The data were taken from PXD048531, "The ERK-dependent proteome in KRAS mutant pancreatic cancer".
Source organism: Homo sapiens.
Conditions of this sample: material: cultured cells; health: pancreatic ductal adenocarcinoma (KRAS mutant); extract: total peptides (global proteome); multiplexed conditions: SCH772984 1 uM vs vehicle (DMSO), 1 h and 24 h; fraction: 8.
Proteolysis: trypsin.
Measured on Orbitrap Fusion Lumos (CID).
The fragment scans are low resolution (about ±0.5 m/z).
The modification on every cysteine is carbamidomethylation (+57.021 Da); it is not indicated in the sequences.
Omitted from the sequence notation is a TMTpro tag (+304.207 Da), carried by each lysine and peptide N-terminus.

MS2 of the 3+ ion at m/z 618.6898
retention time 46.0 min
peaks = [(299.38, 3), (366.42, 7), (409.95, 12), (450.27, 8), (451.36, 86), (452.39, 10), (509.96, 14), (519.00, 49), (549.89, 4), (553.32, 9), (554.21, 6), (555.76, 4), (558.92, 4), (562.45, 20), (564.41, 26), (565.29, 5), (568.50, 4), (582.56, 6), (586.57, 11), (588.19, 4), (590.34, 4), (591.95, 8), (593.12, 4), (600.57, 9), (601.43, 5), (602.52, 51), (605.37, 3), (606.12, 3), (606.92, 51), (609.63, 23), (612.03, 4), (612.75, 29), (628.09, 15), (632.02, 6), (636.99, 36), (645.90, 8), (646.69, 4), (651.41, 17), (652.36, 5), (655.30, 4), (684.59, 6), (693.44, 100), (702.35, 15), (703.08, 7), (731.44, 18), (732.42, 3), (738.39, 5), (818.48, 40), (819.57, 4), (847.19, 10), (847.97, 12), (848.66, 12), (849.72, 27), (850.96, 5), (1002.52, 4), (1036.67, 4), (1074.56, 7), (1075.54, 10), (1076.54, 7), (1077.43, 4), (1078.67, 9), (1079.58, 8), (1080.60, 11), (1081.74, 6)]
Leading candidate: ANQISPSNSSLK
ID confidence: high, 99%
Elemental formula: C67[13C]14H138N18[15N]4O26
Precursor error: -1.5 ppm
Share of listed intensity explained: 64%
Bond coverage: 7 of 11
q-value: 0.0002
Species: Homo sapiens
Observed mass: 1853.048 Da
Order not fixed by the main ion series: A1-I4, P6-S7
Peak labels: y1 (451.36) | y2 (564.41) | y3 (651.41) | y4 (738.39) | y7 (1036.67) | y7²⁺ (519.00) | y8²⁺ (562.45) | b4 (731.44) | b5 (818.48) | b5²⁺ (409.95) | b7 (1002.52) | b8²⁺ (558.92) | b9²⁺ (602.52) | b10²⁺ (645.90) | b11²⁺ (702.35) | y7-H2O²⁺ (509.96) | y8-H2O²⁺ (553.32) | b8-H2O²⁺ (549.89) | b10-H2O²⁺ (636.99) | b11-H2O²⁺ (693.44) | a3 (590.34) | precursor-H2O³⁺ (612.75) | y1 M+1 (452.39) | y2 M+1 (565.29) | y3 M+1 (652.36) | b4 M+1 (732.42) | b5 M+1 (819.57)